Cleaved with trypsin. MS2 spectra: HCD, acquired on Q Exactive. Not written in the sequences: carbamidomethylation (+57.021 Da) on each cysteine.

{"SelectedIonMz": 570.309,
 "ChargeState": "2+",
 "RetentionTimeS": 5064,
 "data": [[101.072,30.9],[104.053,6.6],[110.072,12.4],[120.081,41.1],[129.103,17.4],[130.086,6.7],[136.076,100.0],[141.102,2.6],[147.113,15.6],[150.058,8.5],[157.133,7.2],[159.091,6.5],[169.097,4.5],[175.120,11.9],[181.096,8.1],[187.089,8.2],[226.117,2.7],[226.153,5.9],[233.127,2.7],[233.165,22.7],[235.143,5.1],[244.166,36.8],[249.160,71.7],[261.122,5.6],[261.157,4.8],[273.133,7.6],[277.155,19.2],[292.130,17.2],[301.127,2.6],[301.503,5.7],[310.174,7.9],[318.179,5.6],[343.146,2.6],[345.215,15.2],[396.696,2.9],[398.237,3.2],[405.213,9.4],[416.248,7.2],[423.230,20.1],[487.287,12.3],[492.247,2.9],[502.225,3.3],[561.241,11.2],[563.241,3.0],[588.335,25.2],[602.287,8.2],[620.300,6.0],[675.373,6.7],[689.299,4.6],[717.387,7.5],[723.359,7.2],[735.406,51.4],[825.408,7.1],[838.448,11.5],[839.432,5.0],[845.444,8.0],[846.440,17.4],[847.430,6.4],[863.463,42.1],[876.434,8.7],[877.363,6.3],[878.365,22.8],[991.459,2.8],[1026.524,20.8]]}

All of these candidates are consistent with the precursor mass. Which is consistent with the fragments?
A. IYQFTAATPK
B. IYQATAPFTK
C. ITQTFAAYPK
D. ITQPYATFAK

The answer is IYQFTAATPK, option A. b and y ion matches: 11 for A, 6 for B, 3 for C and 2 for D.

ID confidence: high
Assignments: {"Imm-Q": 101.072, "Imm-F": 120.081, "y1-H2O": 129.103, "y1-NH3": 130.086, "Imm-Y": 136.076, "y1": 147.113, "y2-H2O": 226.153, "y5-H2O^2": 235.143, "y2": 244.166, "a2": 249.160, "b2": 277.155, "internal-YQ": 292.130, "y3": 345.215, "y4-H2O": 398.237, "b3": 405.213, "y4": 416.248, "y8-H2O^2": 423.230, "y5": 487.287, "y6": 588.335, "y7-H2O": 717.387, "y7": 735.406, "y8-H2O": 845.444, "y8-NH3": 846.440, "y8": 863.463, "y9": 1026.524}